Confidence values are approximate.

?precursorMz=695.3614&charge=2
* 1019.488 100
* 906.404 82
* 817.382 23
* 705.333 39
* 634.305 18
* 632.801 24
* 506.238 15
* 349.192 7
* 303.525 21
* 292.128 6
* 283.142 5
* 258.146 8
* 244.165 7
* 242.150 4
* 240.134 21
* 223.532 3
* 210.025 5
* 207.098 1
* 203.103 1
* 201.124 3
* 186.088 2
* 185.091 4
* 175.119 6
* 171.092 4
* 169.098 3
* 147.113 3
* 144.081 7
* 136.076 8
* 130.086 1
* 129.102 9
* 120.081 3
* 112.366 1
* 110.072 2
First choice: GTVLLNSAGAMNNK [0.99]
Modifications: none | Chemical formula: C57H100N18O20S | Theoretical neutral mass: 1388.7082 Da | Mass error: +0.0 ppm | Bond coverage: 7 of 13 | From protein: AB hydrolase-1 domain-containing protein (CHLRE_16g664350v5, A0A2K3CTS7) | Protein positions: 193-206 | Neutral mass: 1388.708 Da | Order taken from the database: G1-V3, N6-S7, G9-A10, M11-N13
Marked peaks:
1019.488 → y10
906.404 → y9
705.333 → y7
240.134 → b3-H2O
634.305 → y6
506.238 → y4
129.102 → y1-H2O
258.146 → b3
201.124 → internal TV
147.113 → y1
130.086 → y1-NH3

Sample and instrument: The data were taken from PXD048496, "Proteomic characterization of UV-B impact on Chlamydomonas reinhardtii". The sample was sourced from Chlamydomonas reinhardtii. The sample: material: cells, membrane-enriched pellet; treatment: UV-B; time: 16 h; medium: High Salt Medium. The enzyme used for digestion was trypsin. Mass spectrometer used: Q Exactive HF.